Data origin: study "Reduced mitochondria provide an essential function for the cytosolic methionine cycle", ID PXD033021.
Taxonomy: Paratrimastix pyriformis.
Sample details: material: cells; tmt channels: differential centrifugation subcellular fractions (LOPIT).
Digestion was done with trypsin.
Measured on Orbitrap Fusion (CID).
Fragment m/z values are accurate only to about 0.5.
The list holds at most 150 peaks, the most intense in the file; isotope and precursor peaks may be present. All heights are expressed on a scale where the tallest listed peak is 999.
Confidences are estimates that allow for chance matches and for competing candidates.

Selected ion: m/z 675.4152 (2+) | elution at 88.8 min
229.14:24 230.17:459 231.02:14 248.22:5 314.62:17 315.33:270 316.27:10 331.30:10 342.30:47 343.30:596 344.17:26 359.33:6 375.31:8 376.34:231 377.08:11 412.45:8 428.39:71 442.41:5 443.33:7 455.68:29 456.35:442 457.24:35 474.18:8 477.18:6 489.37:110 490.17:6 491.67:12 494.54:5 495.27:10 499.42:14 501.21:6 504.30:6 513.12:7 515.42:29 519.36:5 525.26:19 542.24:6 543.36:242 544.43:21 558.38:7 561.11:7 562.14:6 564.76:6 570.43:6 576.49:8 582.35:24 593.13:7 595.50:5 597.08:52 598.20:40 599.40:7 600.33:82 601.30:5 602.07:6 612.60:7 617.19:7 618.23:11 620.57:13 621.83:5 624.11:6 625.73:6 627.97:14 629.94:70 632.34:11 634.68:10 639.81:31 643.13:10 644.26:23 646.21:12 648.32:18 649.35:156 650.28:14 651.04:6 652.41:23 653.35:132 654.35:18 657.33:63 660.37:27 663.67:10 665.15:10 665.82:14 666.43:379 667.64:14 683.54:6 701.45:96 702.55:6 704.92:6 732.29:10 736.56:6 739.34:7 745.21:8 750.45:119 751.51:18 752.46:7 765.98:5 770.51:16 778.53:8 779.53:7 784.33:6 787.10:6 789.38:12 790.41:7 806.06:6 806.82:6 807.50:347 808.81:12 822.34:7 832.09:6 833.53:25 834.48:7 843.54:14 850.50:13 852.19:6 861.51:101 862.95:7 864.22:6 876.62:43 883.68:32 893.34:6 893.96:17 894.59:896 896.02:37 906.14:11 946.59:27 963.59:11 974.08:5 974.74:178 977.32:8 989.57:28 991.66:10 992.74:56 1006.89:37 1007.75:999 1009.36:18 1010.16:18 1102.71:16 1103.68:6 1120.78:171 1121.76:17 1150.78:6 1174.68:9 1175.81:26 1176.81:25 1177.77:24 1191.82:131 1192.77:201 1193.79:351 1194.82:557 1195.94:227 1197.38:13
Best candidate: [TMT6plex]-IISGTC[Carbamidomethyl]LK[TMT6plex] (99%)
Modifications: a TMT 6/10/11-plex tag on the N-terminus, carbamidomethylation on C6 and a TMT 6/10/11-plex tag on K8
Elemental formula: C54[13C]8H110N12[15N]2O16S
Protein match: Aspartate aminotransferase (PAPYR_10342, A0ABQ8U9X9)
Position in protein: 6-13
Order not fixed by the main ion series: none
Annotation:
mz,ion
315.33,a1
343.30,b1
376.34,y1
428.39,a2
456.35,b2
457.24,b2 isotope
489.37,y2
490.17,y2 isotope
515.42,a3
543.36,b3
544.43,b3 isotope
582.35,b4-H2O
600.33,b4
601.30,b4 isotope
649.35,y3
650.28,y3 isotope
666.43,parent-H2O^2+
701.45,b5
702.55,b5 isotope
750.45,y4
751.51,y4 isotope
807.50,y5
833.53,a6
861.51,b6
876.62,y6-H2O
894.59,y6
946.59,a7
974.74,b7
989.57,y7-H2O
1007.75,y7